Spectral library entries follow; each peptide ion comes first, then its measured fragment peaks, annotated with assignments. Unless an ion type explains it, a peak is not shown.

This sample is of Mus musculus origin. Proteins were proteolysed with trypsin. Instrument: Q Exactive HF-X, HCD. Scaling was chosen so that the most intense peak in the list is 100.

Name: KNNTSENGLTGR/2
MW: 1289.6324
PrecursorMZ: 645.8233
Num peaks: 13
101.108 34 a1
175.119 87 y1
226.119 31 b2-NH3
243.146 25 b2
333.188 30 y3
340.163 13 b3-NH3
503.289 34 y5
637.312 99 prec-NH3++
746.379 27 y7
833.412 68 y8
934.456 40 y9
1048.500 66 y10
1162.547 100 y11
Confidence in the match: confident

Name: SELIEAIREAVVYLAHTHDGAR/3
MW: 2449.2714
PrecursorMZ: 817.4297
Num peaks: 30
175.119 31 y1
217.082 56 b2
303.178 100 y3
330.166 48 b3
388.184 26 y7-H2O++
397.188 45 y7++
432.707 31 y8++
555.261 51 y5
556.802 33 b10++
570.780 22 y10++
606.337 34 b11++
655.871 22 b12++
656.305 81 y6
745.402 35 y20+++
793.368 99 y7
811.762 86 prec-NH3+++
864.406 100 y8
940.004 21 y17++
948.518 20 b17++
977.497 40 y9
1004.524 43 y18++
1061.056 31 y19++
1074.561 37 b19++
1112.597 34 b10
1117.607 21 y20++
1140.554 37 y10
1211.662 53 b11
1310.733 61 b12
1473.791 33 b13
1657.916 42 b15
Confidence in the match: confident

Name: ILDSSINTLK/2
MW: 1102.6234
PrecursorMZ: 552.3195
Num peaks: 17
84.081 13 imm(K-NH3)
86.097 100 imm(L/I)
87.056 3 imm(N)
129.102 21 y1-H2O
147.113 15 y1
199.181 38 a2
201.124 3 SI internal
227.176 9 b2
229.117 3 LD internal
342.203 3 b3
361.245 2 y3
475.289 3 y4
675.403 2 y6
762.439 5 y7
859.462 2 y8-H2O
877.464 17 y8
990.549 6 y9
Confidence in the match: confident

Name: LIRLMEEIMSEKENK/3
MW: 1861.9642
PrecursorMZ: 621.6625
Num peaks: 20
129.102 49 y1-H2O
147.113 15 y1
244.092 15 EN internal
261.154 14 y2
367.686 7 y6++
372.187 8 y3-H2O
390.197 9 y3
433.209 8 y7++
443.245 7 b7++
474.217 6 SEKE internal
518.295 12 y4
627.403 9 b5
647.330 8 y5
717.336 9 y6-NH3
734.366 52 y6
756.443 22 b6
865.408 41 y7
885.485 100 b7
970.580 7 a8
998.568 34 b8
Confidence in the match: confident